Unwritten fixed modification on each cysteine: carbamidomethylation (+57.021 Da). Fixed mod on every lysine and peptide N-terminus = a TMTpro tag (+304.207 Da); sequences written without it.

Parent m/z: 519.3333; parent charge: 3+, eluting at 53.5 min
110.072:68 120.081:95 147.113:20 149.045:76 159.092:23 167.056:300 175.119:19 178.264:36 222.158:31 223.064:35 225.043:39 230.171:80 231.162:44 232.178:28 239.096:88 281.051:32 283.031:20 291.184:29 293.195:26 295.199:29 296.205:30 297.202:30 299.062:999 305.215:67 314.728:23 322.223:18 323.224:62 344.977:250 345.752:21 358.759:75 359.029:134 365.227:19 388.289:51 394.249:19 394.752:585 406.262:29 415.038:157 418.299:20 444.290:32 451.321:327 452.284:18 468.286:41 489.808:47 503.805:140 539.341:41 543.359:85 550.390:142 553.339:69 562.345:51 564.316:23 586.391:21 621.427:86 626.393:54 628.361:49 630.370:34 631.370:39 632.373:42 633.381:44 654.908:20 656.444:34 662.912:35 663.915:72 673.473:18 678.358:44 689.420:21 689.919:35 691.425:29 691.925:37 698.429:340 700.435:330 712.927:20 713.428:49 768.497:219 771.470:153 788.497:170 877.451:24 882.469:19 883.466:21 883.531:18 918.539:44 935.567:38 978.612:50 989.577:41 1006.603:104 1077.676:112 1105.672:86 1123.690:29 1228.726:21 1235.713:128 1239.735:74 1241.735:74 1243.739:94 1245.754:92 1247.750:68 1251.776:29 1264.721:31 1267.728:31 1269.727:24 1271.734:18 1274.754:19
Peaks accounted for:
120.081: immonium F
231.162: b(1)^2
305.215: tag ion
394.752: b(4)^2
451.321: y(1)
468.286: b(5)^2
503.805: b(6)^2
539.341: y(7)-18^2
543.359: b(2)-17
550.390: y(2)
553.339: b(7)^2
621.427: y(3)
656.444: b(3)-17
673.473: b(3)
768.497: y(4)
771.470: b(4)-17
788.497: b(4)
883.531: y(5)
918.539: b(5)-17
935.567: b(5)
978.612: a(6)
989.577: b(6)-17
1006.603: b(6)
1077.676: a(7)
1105.672: b(7)
Matches: {"RVIDFAVK": "99%"}
Chemical formula: C60[13C]14H124N14[15N]4O17
Precursor mass error: +2.4 ppm
Measured neutral mass: 1554.978 Da
Residues the ladder does not order: V2-I3

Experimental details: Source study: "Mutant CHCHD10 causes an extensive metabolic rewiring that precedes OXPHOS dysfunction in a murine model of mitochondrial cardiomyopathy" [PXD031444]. The sample was obtained from Mus musculus. Sample conditions: material: heart. Peptides were produced with trypsin as the protease. The measurements used Orbitrap Fusion Lumos as the mass spectrometer and HCD for fragmentation.